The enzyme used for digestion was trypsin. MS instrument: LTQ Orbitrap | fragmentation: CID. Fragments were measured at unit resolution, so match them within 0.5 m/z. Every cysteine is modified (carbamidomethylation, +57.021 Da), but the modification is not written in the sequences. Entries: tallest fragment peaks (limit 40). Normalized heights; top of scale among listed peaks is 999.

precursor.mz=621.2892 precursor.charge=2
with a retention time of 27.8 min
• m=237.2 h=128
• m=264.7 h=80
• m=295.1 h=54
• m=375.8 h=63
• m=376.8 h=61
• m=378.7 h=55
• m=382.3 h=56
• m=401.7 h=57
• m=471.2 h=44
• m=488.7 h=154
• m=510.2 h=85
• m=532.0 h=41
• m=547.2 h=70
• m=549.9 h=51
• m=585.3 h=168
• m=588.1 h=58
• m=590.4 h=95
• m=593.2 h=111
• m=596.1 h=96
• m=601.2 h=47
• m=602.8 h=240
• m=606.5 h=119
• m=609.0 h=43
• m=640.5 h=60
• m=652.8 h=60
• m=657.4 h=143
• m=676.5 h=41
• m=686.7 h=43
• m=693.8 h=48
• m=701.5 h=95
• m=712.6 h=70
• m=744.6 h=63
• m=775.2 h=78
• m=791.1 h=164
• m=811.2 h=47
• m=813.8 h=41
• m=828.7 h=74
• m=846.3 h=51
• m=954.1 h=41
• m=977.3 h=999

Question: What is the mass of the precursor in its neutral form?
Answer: It is 1240.564 Da, since (m/z − 1.00728) × 2 gives that value.

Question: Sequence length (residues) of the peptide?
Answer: Its length is 10 residues.

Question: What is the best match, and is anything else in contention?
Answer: TYWDEGITEK
Certainty: 99%
Not ruled out: none close

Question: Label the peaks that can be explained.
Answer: 264.7 (b2); 547.2 (y5); 791.1 (y7); 977.3 (y8)

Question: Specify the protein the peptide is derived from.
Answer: Nicotinate phosphoribosyltransferase (C8U37_106171, A0A2T5IMK1), residues 24 to 33.

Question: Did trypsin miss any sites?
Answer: No, none.

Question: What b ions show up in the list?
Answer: b2.

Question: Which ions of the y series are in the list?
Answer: y5, y7 and y8.